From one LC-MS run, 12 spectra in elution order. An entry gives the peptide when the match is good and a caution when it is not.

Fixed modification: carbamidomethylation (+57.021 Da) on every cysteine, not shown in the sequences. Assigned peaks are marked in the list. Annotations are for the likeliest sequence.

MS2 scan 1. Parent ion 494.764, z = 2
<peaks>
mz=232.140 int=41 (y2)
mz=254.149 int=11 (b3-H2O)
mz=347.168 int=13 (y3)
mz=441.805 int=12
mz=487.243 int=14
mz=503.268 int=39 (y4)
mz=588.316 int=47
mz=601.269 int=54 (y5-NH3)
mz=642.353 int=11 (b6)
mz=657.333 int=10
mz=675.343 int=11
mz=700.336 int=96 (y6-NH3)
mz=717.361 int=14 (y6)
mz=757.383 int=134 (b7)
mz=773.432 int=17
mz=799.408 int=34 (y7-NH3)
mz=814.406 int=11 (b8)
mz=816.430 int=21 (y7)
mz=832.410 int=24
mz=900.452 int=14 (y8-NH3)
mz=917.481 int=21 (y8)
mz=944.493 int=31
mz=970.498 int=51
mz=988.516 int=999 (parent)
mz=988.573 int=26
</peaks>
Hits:
1. ATVVDRDGR (99%)

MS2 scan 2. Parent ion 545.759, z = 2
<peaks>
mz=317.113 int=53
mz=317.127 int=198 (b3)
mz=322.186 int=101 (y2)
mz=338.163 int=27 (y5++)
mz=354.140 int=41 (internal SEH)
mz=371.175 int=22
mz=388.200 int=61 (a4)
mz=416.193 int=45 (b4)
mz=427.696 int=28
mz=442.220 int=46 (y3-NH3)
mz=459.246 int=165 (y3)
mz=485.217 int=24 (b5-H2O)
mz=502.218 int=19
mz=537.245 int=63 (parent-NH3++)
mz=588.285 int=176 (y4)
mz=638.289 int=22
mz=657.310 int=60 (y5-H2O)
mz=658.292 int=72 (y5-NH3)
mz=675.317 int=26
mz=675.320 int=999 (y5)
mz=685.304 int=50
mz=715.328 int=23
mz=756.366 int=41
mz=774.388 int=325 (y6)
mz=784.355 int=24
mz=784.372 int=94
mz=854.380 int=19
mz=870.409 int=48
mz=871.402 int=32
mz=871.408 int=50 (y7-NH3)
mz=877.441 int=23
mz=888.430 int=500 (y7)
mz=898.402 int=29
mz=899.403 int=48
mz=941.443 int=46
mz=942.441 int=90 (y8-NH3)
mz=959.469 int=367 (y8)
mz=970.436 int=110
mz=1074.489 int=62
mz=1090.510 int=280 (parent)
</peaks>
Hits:
1. MANVSEHFR (99%)

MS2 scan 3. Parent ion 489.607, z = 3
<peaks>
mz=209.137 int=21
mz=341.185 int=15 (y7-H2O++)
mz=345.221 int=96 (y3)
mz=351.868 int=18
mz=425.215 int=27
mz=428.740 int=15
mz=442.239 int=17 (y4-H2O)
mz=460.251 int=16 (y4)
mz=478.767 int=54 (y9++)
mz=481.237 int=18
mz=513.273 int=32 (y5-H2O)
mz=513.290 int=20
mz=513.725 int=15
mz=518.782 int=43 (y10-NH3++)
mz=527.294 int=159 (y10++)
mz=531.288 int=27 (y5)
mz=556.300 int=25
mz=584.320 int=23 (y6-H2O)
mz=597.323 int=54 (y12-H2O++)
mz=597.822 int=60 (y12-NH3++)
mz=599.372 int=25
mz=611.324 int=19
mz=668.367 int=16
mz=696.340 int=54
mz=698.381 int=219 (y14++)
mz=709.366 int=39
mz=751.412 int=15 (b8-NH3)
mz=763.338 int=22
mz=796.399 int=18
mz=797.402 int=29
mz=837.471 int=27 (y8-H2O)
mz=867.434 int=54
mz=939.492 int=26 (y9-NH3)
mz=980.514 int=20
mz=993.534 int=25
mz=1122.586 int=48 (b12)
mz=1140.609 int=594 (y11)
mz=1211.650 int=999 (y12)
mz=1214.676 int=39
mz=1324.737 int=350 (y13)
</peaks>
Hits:
1. AAIASPTRPAADVAR (99%)

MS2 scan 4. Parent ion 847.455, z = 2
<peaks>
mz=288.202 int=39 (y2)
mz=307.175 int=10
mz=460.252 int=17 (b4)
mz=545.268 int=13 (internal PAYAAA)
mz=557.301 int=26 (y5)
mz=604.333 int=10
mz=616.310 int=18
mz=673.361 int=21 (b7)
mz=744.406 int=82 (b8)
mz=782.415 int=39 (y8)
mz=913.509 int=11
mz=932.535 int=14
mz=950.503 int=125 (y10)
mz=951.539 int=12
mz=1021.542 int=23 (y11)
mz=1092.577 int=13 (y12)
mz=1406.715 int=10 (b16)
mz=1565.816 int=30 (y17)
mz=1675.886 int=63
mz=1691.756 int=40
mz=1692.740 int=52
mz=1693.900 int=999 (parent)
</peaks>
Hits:
1. KPAYAAAAPAPGAPGDLR (90%)

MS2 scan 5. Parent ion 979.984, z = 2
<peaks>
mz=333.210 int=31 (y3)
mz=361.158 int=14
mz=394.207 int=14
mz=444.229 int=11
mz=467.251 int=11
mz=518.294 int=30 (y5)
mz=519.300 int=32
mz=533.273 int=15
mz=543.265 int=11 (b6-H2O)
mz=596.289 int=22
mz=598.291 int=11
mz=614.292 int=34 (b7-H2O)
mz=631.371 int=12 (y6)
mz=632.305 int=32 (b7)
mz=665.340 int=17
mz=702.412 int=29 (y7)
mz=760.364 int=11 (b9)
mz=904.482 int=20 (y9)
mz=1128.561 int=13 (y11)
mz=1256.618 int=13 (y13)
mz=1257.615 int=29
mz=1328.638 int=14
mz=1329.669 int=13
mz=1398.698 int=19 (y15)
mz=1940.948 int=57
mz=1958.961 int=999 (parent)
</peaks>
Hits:
1. SLAASMAAGASHSDAIGQVSK (99%)

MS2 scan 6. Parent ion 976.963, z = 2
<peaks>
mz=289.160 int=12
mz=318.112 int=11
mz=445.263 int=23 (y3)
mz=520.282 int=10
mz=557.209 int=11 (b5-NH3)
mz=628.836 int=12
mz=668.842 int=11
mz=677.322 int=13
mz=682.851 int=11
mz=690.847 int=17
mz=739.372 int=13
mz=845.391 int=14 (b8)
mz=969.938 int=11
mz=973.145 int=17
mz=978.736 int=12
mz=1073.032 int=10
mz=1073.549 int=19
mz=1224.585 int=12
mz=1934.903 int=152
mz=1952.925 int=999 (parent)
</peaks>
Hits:
1. QQAMDSIAATAAAYDNRR (60%)

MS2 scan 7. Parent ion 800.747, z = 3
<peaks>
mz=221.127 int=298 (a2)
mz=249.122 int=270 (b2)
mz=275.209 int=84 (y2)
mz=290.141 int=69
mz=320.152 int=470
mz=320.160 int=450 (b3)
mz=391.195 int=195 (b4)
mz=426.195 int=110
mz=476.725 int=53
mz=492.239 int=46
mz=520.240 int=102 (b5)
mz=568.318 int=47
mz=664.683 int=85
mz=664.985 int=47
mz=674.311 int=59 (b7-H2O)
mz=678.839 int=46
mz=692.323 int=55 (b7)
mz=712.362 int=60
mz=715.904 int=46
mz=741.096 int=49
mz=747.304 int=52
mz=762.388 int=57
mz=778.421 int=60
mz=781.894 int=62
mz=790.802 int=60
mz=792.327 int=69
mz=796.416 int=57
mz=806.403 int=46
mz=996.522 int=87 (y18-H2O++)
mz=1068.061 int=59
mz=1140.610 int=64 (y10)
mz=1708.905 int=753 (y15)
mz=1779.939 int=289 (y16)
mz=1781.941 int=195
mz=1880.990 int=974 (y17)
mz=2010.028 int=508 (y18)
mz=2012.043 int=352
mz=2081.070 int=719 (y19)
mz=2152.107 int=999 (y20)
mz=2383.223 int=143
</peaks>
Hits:
1. TFAAETAPTIQEHLNMAEGLKK (90%)

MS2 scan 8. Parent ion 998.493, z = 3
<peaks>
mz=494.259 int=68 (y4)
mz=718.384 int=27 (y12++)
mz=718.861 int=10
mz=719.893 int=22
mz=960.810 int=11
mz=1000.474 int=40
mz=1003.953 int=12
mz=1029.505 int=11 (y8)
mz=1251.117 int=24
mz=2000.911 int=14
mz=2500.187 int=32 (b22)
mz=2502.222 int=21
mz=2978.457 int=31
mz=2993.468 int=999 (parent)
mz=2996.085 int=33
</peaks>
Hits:
1. DSDLNLVREEMAANPPLVTYRDPSYK (60%)

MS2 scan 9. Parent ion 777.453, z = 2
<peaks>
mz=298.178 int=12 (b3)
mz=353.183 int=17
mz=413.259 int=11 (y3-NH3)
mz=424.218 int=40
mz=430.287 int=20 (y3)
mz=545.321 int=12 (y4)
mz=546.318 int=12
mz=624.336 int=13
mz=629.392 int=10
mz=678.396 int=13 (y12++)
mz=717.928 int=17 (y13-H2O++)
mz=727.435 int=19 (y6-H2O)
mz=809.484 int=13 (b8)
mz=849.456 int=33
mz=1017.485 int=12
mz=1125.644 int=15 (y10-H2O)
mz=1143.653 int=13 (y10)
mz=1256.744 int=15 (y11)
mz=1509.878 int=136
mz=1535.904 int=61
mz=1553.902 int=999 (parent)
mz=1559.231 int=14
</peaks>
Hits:
1. TPVLGLVELSDVRR (90%)

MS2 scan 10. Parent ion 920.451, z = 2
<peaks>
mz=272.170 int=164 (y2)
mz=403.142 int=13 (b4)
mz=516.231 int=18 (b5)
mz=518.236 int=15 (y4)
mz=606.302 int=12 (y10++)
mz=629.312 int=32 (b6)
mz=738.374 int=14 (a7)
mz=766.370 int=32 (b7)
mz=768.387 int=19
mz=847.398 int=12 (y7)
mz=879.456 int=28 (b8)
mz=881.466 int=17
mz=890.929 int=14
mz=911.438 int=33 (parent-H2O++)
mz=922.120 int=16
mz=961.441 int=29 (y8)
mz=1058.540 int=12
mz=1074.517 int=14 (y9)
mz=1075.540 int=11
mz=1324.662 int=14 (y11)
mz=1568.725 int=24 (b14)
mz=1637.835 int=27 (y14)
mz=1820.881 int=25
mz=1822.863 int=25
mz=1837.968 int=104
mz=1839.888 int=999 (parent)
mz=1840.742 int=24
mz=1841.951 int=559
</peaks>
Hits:
1. SDAELLHLNLTDMDPR (99%)

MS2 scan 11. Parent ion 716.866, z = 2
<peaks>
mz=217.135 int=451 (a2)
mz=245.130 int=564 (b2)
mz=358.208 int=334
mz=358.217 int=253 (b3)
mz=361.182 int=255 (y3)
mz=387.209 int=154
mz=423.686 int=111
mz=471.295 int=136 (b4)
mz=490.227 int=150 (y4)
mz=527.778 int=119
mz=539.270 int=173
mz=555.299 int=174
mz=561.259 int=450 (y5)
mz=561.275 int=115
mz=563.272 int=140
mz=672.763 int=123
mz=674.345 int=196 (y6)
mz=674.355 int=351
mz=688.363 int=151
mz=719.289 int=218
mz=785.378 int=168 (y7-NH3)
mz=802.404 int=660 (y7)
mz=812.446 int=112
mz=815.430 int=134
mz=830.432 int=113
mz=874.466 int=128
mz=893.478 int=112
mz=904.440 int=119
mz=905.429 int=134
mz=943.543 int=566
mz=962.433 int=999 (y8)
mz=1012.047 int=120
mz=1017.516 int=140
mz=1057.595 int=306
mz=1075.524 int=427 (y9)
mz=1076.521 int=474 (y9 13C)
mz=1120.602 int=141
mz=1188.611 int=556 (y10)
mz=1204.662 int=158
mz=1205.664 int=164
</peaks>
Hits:
1. LMILCQLAEGER (99%)

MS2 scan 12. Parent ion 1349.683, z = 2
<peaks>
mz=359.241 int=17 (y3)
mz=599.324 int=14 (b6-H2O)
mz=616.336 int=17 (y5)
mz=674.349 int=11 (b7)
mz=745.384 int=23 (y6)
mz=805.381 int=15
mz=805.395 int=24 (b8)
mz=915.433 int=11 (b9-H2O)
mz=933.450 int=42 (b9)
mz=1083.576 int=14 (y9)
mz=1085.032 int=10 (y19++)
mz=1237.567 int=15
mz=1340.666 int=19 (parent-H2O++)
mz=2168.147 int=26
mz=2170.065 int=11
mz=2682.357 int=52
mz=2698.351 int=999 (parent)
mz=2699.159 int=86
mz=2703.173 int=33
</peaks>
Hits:
1. LLMATSGMQPTQENLPQIEQEALR (90%)

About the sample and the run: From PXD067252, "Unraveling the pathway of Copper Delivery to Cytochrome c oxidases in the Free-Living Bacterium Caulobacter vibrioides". The biological material was derived from Caulobacter vibrioides NA1000. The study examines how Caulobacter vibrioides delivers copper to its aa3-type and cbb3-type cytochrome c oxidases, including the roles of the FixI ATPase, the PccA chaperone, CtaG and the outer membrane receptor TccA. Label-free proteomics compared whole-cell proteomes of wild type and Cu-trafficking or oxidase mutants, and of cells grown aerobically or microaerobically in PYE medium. Digestion of the proteins employed trypsin. What were the spectra measured on? timsTOF Pro.